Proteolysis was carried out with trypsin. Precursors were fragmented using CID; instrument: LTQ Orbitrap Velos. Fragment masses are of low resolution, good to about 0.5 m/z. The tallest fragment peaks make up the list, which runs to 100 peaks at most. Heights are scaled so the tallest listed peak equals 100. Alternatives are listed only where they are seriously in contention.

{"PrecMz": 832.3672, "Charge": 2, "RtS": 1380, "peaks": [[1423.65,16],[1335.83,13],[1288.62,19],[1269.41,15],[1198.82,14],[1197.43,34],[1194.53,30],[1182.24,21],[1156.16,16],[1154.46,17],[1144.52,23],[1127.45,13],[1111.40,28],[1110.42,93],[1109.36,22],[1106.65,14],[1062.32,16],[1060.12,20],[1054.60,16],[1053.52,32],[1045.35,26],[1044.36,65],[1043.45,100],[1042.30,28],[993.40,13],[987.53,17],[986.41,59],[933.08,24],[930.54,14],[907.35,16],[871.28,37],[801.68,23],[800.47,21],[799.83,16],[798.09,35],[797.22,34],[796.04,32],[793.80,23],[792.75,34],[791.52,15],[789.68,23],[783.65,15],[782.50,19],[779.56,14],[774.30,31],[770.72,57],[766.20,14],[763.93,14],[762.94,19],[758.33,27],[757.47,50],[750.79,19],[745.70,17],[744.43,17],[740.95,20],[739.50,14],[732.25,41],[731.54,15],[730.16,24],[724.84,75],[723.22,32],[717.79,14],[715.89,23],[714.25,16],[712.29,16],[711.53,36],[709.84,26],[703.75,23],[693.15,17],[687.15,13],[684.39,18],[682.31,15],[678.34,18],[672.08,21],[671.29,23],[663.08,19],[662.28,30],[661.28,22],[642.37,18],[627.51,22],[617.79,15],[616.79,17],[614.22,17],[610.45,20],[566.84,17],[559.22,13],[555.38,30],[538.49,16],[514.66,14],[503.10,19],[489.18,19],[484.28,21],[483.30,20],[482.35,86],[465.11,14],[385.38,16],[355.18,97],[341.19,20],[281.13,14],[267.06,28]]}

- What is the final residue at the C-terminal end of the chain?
  Arginine, i.e. R.

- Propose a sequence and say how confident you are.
  SNSSGSTGGGDM[Oxidation]QPSLR[Label:13C(6)15N(4)], 0.99

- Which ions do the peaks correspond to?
  385.38 y3, 482.35 y4, 610.45 y5, 757.47 y6, 986.41 y9, 1043.45 y10, 1144.52 y11, 1288.62 y13, 732.25 y15^2+, 678.34 b8, 907.35 b11, 503.10 b6-NH3, 661.28 b8-NH3, 774.30 b10-H2O, 483.30 y4 isotope, 758.33 y6 isotope, 987.53 y9 isotope, 1044.36 y10 isotope